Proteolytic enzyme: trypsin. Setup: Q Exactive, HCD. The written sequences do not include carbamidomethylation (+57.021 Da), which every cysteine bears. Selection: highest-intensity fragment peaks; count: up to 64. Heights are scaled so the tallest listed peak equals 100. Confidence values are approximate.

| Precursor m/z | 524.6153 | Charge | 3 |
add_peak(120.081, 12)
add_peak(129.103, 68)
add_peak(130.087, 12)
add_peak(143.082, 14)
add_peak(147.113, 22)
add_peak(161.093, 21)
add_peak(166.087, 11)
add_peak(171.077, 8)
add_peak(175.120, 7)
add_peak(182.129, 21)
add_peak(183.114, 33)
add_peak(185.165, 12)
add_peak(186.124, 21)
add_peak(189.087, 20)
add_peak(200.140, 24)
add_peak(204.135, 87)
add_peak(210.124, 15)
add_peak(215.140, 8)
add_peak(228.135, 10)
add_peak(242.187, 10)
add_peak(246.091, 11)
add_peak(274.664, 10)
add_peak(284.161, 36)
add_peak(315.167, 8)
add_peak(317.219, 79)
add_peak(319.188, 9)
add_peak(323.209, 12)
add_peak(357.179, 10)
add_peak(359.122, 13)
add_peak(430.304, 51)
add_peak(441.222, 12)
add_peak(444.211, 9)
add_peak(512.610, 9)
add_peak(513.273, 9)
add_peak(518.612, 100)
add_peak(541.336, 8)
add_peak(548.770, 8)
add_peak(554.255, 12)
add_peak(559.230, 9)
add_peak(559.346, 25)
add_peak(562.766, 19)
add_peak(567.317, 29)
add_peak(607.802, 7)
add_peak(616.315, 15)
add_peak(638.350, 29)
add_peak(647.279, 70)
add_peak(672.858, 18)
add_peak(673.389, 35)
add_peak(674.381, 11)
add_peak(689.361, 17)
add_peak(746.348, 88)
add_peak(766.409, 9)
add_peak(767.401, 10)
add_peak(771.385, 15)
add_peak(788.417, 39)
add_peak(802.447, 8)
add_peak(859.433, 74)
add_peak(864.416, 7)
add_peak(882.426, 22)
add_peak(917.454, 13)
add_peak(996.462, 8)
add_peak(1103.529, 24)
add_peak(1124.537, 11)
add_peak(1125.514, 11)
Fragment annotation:
  129.10 y1-H2O
  130.09 y1-NH3
  147.11 y1
  186.12 y2-H2O
  200.14 a2
  204.14 y2
  210.12 b2-H2O
  228.14 b2
  242.19 internal LK
  284.16 b5-NH3++
  315.17 internal KDA
  317.22 y3
  319.19 b6-H2O++
  323.21 b3-H2O
  357.18 internal NEI
  359.12 internal EDN
  430.30 y4
  441.22 b8-H2O++
  444.21 internal KDAE
  518.61 p-H2O+++
  541.34 y5-H2O
  559.35 y5
  562.77 b10-H2O++
  567.32 b5-NH3
  607.80 y11-NH3++
  616.32 y11++
  638.35 b6-NH3
  672.86 y12++
  673.39 y6
  766.41 b7-H2O
  767.40 b7-NH3
  771.39 y7-NH3
  788.42 y7
  882.43 b8-NH3
  917.45 y8
  996.46 b9-NH3
  1103.53 y10
  1125.51 b10-NH3
Call: QVLKDAEDNEILGK
How sure: confident
Other contenders: -
Mods: none | Molecular formula: C67H114N18O25 | Precursor error: +2.4 ppm | Intensity explained: 64% | Bonds covered: 11 of 13 | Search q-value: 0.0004 | Precursor neutral mass: 1570.824 Da | Order taken from the database: Q1-V2, D5-A6